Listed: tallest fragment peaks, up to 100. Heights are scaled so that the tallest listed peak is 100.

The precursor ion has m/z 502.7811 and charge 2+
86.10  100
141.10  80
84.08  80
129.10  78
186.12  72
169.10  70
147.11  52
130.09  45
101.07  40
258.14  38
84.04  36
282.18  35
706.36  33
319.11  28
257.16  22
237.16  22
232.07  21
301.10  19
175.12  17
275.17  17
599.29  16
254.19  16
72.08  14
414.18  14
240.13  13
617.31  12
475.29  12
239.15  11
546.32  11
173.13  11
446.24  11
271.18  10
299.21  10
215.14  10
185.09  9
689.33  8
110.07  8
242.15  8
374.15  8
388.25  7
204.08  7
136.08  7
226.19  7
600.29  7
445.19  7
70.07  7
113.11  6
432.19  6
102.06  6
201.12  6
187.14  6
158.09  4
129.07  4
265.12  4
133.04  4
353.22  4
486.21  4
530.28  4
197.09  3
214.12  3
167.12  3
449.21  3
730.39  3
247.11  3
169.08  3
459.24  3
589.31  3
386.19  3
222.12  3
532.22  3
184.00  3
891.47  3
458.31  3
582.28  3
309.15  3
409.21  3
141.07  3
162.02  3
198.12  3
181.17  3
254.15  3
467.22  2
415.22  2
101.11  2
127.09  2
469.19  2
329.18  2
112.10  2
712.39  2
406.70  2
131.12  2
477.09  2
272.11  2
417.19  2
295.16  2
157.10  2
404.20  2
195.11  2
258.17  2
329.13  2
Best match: LK(cam)C(cam)ASLQK (0.90)
Intensity explained: 56% | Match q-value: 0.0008 | Protein match: Albumin (ALB, P02768) | Position in protein: 222-229 | Organism: Homo sapiens | Observed mass: 1003.548 Da
Annotation: 147.11 is y1, 275.17 is y2, 388.25 is y3, 475.29 is y4, 546.32 is y5, 706.36 is y6, 891.47 is y7, 446.24 is y7^2, 299.21 is b2, 459.24 is b3, 530.28 is b4, 617.31 is b5, 309.15 is b5^2, 730.39 is b6, 129.10 is y1-H2O, 130.09 is y1-NH3, 257.16 is y2-H2O, 258.14 is y2-NH3, 689.33 is y6-NH3, 282.18 is b2-NH3, 599.29 is b5-H2O, 600.29 is b5-NH3, 712.39 is b6-H2O, 301.10 is internal C(cam)AS-H2O, 319.11 is internal C(cam)AS, 329.18 is internal SLQ, 417.19 is internal K(cam)C(cam)A, 432.19 is internal C(cam)ASL, 84.04 is Q-NH3 immonium, 84.08 is K-NH3 immonium, 86.10 is L/I immonium, 101.07 is Q immonium, 101.11 is K immonium, 133.04 is C(cam) immonium

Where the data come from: Sample: Homo sapiens. Experimental condition: material: skin, inner arm (sun-protected); extract: cellular fraction (NaCl/CHAPS). Digestion was done with trypsin. Measurements were performed with LTQ Orbitrap Velos as the instrument.